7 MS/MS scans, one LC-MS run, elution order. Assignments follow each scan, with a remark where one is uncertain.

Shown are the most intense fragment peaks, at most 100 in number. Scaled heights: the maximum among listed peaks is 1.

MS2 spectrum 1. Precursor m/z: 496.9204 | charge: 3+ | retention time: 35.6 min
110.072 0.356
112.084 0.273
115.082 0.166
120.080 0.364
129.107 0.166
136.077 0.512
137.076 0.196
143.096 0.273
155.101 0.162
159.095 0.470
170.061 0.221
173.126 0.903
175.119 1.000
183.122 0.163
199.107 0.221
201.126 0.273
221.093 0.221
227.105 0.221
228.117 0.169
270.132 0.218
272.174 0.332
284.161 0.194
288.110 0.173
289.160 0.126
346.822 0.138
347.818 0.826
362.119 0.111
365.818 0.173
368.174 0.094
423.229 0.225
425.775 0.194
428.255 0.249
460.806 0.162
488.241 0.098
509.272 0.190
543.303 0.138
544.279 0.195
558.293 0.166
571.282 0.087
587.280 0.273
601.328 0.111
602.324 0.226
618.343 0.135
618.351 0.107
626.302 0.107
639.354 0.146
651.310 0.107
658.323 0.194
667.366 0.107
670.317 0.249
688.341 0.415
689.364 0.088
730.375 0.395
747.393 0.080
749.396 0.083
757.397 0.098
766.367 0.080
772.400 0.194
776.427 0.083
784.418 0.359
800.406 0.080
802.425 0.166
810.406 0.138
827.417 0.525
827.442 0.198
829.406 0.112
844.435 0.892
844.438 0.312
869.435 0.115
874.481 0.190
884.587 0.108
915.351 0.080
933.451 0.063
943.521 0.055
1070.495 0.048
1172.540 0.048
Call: ISTVEDPEWTRR
Match confidence: almost certain, 99%
Monoisotopic mass: 1487.7369 Da; Bonds covered: 6 of 11; Species: Corynebacterium glutamicum
Matched peaks:
- 159.095: W immonium
- 173.126: a2
- 175.119: y1
- 201.126: b2
- 284.161: b3-H2O
- 601.328: y4-NH3
- 618.343: y4
- 688.341: y11^2+
- 730.375: y5-NH3
- 747.393: y5
- 827.417: y6-NH3
- 844.438: y6
- 1070.495: y8-H2O

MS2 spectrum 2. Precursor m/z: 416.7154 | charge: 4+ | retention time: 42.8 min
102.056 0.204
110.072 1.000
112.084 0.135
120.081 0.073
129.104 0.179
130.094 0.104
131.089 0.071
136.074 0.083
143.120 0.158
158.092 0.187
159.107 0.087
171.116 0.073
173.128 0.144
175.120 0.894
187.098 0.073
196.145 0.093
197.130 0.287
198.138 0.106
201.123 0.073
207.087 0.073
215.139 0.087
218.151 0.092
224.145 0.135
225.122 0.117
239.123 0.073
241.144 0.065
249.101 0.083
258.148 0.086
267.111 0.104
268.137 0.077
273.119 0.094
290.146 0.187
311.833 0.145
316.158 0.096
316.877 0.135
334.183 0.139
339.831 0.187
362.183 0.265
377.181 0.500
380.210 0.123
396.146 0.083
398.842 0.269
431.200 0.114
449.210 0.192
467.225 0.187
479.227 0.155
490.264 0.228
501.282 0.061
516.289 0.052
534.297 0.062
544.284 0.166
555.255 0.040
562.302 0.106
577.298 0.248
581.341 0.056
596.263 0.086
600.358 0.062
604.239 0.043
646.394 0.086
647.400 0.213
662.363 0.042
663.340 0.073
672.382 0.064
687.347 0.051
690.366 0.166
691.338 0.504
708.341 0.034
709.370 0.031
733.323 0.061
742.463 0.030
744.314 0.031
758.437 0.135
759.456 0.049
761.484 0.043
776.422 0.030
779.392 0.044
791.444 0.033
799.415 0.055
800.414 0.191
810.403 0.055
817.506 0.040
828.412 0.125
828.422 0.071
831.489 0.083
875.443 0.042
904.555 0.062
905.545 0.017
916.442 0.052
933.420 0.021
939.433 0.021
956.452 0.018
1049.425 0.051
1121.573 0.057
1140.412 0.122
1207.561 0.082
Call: QLHSLEHELSLSDR
Match confidence: highly likely, 90%
Monoisotopic mass: 1662.8325 Da; Bonds covered: 5 of 13; Species: Corynebacterium glutamicum
Matched peaks:
- 102.056: E immonium
- 110.072: H immonium
- 158.092: y1-NH3
- 173.128: int(SL-CO)
- 175.120: y1
- 201.123: int(SL)
- 224.145: b2-H2O
- 225.122: b2-NH3
- 249.101: int(EH-H2O)
- 267.111: int(EH)
- 273.119: y2-NH3
- 290.146: y2
- 362.183: b3-NH3
- 377.181: y3
- 449.210: b4-NH3
- 467.225: int(HSLE)
- 479.227: b8-NH3^2+
- 490.264: y4
- 544.284: b9^2+
- 562.302: b5-NH3
- 577.298: y5
- 672.382: y6-H2O
- 690.366: b6-H2O
- 691.338: b6-NH3
- 828.412: b7-NH3
- 956.452: b8-H2O

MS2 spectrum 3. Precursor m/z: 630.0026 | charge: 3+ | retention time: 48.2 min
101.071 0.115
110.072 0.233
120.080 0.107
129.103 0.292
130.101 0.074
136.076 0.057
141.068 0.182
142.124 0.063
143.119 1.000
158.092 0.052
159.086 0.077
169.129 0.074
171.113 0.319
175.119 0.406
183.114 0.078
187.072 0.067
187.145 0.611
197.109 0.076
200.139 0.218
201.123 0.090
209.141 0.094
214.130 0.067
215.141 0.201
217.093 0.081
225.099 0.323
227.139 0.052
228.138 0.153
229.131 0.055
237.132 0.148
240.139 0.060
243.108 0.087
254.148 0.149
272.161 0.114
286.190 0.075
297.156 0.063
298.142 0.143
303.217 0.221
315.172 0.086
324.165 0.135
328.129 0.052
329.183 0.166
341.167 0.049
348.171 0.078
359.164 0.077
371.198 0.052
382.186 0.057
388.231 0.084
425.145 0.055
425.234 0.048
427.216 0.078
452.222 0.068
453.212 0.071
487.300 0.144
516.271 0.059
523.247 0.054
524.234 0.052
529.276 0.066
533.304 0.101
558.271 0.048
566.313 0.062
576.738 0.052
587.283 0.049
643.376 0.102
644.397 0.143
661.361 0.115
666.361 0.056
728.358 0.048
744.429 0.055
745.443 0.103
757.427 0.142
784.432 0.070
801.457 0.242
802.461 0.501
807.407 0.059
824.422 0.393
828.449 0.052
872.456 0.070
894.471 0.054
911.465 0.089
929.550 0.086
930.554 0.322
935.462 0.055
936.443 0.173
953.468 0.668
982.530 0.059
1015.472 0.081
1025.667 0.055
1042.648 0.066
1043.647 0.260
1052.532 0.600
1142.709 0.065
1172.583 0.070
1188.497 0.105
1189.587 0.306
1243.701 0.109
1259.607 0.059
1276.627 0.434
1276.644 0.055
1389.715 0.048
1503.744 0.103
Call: GITINISHVEYQTEKR
Match confidence: almost certain, 99%
Monoisotopic mass: 1886.9850 Da; Bonds covered: 13 of 15; Species: Corynebacterium glutamicum
Matched peaks:
- 101.071: Q immonium
- 110.072: H immonium
- 136.076: Y immonium
- 143.119: a2
- 158.092: y1-NH3
- 171.113: b2
- 175.119: y1
- 183.114: int(IS-H2O)
- 187.145: int(IT-CO)
- 201.123: int(IS)
- 215.141: int(IT)
- 225.099: int(SH)
- 254.148: b3-H2O
- 272.161: b3
- 286.190: y2-NH3
- 303.217: y2
- 324.165: int(SHV)
- 329.183: int(TIN)
- 452.222: int(NISH)
- 453.212: int(SHVE)
- 516.271: y4-NH3
- 533.304: y4
- 661.361: y5
- 807.407: y6-NH3
- 824.422: y6
- 935.462: y7-H2O
- 936.443: y7-NH3
- 953.468: y7
- 1052.532: y8
- 1172.583: y9-NH3
- 1189.587: y9
- 1259.607: y10-NH3
- 1276.627: y10
- 1389.715: y11
- 1503.744: y12

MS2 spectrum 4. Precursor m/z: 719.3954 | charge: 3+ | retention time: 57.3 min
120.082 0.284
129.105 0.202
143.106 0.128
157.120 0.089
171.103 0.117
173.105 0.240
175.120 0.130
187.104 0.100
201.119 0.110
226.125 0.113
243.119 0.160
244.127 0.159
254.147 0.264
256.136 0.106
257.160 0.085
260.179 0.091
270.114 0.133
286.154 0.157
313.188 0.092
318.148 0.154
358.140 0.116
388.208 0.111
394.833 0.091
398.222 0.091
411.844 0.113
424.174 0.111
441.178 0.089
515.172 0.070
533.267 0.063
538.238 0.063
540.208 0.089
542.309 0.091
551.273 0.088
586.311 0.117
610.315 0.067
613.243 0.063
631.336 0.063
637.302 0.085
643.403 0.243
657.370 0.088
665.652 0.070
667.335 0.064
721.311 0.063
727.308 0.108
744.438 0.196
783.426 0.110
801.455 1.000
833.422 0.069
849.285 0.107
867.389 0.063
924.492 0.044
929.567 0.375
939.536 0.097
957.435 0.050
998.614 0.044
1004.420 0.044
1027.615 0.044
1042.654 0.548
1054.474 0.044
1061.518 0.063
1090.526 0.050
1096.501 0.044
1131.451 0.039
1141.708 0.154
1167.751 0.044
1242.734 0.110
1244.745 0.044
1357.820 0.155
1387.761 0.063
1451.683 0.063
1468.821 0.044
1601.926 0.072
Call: ATVADVNQDTVLKGTGVVGGVR
Match confidence: highly likely, 90%
Monoisotopic mass: 2155.1597 Da; Bonds covered: 7 of 21; Species: Corynebacterium glutamicum
Matched peaks:
- 175.120: y1
- 254.147: b3-H2O
- 257.160: y2-NH3
- 313.188: int(GVVG)
- 358.140: int(NQD)
- 744.438: y8
- 801.455: y9
- 929.567: y10
- 1042.654: y11
- 1141.708: y12
- 1242.734: y13
- 1468.821: y15-NH3

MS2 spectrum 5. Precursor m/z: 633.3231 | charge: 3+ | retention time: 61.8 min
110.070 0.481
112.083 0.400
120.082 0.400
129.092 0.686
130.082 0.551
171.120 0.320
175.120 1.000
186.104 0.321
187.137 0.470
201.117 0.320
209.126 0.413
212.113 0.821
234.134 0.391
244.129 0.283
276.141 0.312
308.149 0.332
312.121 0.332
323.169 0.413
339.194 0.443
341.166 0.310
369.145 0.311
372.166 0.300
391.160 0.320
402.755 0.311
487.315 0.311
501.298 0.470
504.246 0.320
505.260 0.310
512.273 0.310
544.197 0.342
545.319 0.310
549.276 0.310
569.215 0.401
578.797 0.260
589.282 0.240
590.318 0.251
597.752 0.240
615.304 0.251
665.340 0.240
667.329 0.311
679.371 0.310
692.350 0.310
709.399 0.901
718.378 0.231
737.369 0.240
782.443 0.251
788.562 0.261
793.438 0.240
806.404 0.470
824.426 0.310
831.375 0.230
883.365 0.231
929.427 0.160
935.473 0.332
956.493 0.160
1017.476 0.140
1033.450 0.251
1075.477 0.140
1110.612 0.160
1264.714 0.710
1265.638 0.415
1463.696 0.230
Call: M[Oxidation]KDILTDIQDGTFTKR
Match confidence: highly likely, 90%
Monoisotopic mass: 1896.9615 Da; Bonds covered: 7 of 15; Species: Corynebacterium glutamicum
Matched peaks:
- 120.082: F immonium
- 175.120: y1
- 276.141: b2
- 391.160: b3
- 504.246: b4
- 709.399: y6
- 718.378: b6
- 806.404: y7-H2O
- 824.426: y7
- 935.473: y8-NH3

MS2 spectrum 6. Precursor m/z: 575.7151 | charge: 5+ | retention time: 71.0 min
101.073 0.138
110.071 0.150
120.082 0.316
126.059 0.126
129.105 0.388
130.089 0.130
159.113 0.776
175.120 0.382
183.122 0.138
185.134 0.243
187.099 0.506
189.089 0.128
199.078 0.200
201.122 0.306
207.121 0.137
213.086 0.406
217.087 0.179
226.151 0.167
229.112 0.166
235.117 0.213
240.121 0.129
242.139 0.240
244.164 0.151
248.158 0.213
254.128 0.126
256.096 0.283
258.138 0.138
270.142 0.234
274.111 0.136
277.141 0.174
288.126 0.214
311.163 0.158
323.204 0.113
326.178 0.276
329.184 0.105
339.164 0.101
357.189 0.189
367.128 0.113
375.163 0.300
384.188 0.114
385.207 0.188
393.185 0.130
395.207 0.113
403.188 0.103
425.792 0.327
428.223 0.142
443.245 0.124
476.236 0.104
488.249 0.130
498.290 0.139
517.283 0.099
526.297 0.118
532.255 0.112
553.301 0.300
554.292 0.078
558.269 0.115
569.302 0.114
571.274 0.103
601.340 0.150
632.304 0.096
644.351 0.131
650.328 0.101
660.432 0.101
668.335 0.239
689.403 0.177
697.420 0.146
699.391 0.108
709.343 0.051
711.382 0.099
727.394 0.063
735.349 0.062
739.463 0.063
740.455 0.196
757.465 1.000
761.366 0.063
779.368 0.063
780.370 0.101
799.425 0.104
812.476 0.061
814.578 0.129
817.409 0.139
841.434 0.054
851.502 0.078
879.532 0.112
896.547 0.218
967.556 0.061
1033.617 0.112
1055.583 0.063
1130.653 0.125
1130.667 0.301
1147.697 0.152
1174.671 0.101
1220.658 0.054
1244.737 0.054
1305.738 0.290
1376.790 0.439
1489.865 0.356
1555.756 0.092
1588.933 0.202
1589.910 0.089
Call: SVATSPDLIDTGEVLAGTPHRPPKLFR
Match confidence: highly likely, 90%
Monoisotopic mass: 2873.5399 Da; Bonds covered: 9 of 26; Species: Corynebacterium glutamicum
Matched peaks:
- 110.071: H immonium
- 120.082: F immonium
- 159.113: a2
- 175.120: y1
- 393.185: int(GTPH)
- 660.432: y5
- 740.455: y6-NH3
- 757.465: y6
- 896.547: y7-NH3
- 1033.617: y8-NH3
- 1130.653: y9-NH3
- 1147.697: y9
- 1220.658: b24^2+
- 1305.738: y11
- 1376.790: y12
- 1489.865: y13
- 1588.933: y14

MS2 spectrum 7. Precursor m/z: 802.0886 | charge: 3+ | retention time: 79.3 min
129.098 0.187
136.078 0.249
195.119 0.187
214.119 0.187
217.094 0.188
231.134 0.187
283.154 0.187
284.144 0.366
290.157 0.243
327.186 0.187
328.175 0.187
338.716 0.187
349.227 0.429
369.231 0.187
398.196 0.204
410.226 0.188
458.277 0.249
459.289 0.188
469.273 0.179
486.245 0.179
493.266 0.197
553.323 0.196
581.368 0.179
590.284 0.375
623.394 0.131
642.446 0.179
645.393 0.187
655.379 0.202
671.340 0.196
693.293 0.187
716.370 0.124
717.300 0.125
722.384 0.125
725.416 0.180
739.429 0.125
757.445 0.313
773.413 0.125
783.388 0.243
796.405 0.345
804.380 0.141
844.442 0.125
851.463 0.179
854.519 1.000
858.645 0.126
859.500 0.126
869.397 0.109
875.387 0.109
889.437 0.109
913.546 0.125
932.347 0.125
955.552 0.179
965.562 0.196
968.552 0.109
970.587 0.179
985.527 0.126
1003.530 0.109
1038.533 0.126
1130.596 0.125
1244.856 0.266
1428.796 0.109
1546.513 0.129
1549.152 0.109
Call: KAFDQVAEIVNGYDPDAIVLAR
Match confidence: about even, 60%
Close rivals: anything else (about even, 40%)
Matched peaks:
- 136.078: Y immonium
- 590.284: b5
- 671.340: b6-H2O
- 757.445: y7
- 796.405: p-NH3^3+
- 854.519: y8
- 889.437: b8

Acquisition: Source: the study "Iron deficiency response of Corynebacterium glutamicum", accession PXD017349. Sample source (organism): Corynebacterium glutamicum ATCC 13032. The digest was prepared with trypsin. The experiment used TripleTOF 6600 as its mass spectrometer.